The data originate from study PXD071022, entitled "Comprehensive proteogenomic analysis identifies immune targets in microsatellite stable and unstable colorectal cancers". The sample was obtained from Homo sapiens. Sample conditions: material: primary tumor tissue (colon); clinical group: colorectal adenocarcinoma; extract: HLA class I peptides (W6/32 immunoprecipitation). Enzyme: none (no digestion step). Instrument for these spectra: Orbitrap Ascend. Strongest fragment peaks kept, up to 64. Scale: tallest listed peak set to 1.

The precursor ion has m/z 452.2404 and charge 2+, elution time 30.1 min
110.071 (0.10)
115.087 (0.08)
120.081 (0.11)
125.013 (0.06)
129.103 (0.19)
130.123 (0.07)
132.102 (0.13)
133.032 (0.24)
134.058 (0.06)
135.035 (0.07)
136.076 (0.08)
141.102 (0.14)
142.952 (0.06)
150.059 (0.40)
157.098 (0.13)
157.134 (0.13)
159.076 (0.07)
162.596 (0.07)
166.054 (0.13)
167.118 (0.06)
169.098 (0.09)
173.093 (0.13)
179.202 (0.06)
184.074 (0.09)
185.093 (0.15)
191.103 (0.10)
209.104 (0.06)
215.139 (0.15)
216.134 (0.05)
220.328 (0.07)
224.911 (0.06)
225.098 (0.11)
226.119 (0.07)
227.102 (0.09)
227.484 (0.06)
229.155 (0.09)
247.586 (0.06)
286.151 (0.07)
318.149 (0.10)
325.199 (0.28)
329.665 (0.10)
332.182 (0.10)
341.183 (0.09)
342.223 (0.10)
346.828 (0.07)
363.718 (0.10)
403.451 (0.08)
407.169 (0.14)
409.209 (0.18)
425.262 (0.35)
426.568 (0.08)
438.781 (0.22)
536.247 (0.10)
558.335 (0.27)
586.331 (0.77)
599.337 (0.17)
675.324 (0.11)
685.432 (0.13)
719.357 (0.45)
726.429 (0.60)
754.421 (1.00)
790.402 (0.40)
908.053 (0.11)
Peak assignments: 150.059 (y1); 157.134 (a2); 167.118 (b2-H2O); 318.149 (y3); 558.335 (a6); 586.331 (b6); 719.357 (y7); 726.429 (a8); 754.421 (b8)
Plausible peptides: {"LASRSAPAM": "95%"}
Mods: none
Molecular formula: C37H66N12O12S
Monoisotopic mass: 902.4644 Da
Matched intensity: 38%
Bonds covered: 3 of 8
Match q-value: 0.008
Protein's organism: Homo sapiens
Measured neutral mass: 902.466 Da
Order not fixed by the main ion series: L1-A2, S3-A6, P7-A8